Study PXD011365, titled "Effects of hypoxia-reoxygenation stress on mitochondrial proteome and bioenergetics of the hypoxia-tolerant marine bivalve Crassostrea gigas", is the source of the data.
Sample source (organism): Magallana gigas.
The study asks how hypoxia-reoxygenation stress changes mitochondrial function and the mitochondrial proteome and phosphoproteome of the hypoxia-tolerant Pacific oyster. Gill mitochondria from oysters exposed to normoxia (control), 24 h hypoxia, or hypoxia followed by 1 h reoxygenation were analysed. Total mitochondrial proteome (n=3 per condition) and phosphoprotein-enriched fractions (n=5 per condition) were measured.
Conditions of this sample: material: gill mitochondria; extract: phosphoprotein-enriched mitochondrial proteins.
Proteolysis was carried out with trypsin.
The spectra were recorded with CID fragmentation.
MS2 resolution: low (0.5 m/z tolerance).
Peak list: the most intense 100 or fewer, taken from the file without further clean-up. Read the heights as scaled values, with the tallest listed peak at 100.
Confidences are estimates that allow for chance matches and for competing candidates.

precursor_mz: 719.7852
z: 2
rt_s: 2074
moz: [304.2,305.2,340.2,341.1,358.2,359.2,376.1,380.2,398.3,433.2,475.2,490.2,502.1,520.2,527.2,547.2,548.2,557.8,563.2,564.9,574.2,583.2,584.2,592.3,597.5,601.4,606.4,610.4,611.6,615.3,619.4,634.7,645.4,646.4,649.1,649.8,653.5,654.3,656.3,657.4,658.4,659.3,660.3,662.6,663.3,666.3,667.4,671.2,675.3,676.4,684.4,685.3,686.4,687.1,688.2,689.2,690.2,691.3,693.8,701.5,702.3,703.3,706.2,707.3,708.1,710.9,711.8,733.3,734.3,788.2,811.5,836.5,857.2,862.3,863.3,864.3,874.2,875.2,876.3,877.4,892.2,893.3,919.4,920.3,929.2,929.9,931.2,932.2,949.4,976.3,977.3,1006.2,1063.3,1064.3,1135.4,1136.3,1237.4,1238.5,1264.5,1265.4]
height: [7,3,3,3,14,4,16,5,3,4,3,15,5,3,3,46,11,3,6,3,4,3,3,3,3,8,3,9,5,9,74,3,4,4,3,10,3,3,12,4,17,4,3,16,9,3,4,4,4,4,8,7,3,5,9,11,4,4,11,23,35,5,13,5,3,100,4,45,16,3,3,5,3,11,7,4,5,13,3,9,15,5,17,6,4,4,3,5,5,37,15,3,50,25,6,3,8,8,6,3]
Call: NSC(pam)SGGEWGGEER 0.90
PTMs: propionamide on C3
Elemental formula: C56H83N19O24S
Monoisotopic mass: 1437.5579 Da
Explained intensity: 66%
Backbone bonds with an ion: 11 of 12
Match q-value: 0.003
Neutral mass: 1437.556 Da
Peaks accounted for: y2 = 304.2, b3-H2O or y6-H2O++ = 358.2, b3 = 376.1, y3 = 433.2, y4 = 490.2, b5-H2O = 502.1, b5 = 520.2, y5 = 547.2, y5 isotope = 548.2, y11-H2O++ = 610.4, y11++ = 619.4, b7-H2O = 688.2, b7-NH3 = 689.2, b7-NH3 isotope = 690.2, b7 = 706.2, b7 isotope = 707.3, p-H2O++ = 710.9, y6 = 733.3, y6 isotope = 734.3, y7 = 862.3, y7 isotope = 863.3, b8-H2O = 874.2, b8-NH3 = 875.2, b8-NH3 isotope = 876.3, b8 = 892.2, b8 isotope = 893.3, y8 = 919.4, y8 isotope = 920.3, b9-H2O = 931.2, b9-NH3 = 932.2, b9 = 949.4, y9 = 976.3, y9 isotope = 977.3, b10 = 1006.2, y10 = 1063.3, y10 isotope = 1064.3, b11 = 1135.4, b11 isotope = 1136.3, y11 = 1237.4, b12 = 1264.5, b12 isotope = 1265.4